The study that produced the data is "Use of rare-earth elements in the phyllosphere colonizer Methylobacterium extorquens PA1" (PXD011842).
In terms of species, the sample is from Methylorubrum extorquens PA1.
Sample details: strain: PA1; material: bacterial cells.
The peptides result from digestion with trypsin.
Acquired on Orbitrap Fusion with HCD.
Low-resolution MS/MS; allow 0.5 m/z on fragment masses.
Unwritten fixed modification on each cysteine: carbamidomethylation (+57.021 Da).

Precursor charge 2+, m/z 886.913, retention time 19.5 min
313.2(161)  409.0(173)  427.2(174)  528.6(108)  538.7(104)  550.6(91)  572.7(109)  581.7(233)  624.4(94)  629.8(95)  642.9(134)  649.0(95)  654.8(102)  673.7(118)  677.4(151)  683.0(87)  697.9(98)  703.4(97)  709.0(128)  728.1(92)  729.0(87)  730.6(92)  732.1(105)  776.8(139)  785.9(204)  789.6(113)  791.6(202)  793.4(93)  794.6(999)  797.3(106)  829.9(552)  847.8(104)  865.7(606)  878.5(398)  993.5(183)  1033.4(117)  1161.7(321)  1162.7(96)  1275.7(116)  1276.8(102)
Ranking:
1. [Carbamyl]-AAPSGANPASDNSGTREK	0.90
Matched intensity: 40%
Observed mass: 1771.811 Da
Order taken from the database: P3-G5, P8-A9, S10-D11, S13-K18
Fragment matches: y16++ at 794.6; y17++ at 829.9; y11+ at 1161.7; y7+ at 791.6; y9+ at 993.5; b5+ at 427.2; y6+ at 677.4; y12+ at 1275.7; y12+ iso1 at 1276.8; y11+ iso1 at 1162.7